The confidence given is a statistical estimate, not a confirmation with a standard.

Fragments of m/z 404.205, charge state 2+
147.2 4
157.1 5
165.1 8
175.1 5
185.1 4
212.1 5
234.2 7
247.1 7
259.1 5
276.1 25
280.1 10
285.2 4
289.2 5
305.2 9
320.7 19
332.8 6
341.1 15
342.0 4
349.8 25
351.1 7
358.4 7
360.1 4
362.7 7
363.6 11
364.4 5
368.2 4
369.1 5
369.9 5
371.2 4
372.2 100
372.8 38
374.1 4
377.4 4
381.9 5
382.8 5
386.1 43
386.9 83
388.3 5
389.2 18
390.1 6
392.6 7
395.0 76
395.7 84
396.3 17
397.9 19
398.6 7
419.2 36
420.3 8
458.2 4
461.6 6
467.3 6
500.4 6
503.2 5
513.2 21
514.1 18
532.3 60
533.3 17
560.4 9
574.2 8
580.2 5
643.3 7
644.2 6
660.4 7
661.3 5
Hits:
1. M(+15.99)QINASK - 0.99
Modified residues: oxidation on M1
Share of listed intensity explained: 41%
Bonds covered: 6 of 6
Taxon: Escherichia coli
Precursor neutral mass: 806.395 Da
Order not fixed by the main ion series: none
Annotation: 147.2 y1, 234.2 y2, 259.1 b2-17, 276.1 b2, 305.2 y3, 371.2 b3-18, 372.2 b3-17, 389.2 b3, 390.1 b3+i, 395.7 precursor-18^2, 419.2 y4, 420.3 y4+i, 503.2 b4, 532.3 y5, 533.3 y5+i, 574.2 b5, 660.4 y6, 661.3 b6

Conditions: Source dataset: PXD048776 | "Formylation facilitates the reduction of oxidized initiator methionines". Sample source (organism): Escherichia coli. The study asks how formylation or acetylation of initiator methionines affects their oxidation and their enzymatic reduction by methionine sulfoxide reductases. These two runs appear to be in vitro assays of a formylated MobB N-terminal substrate reduced by MsrA or by MsrB. Conditions of this sample: method: C18 nanoLC, Orbitrap Fusion Lumos, positive mode, DDA CID. Peptides were produced with trypsin as the protease. Fragmentation type: CID. Fragment m/z values are accurate only to about 0.5.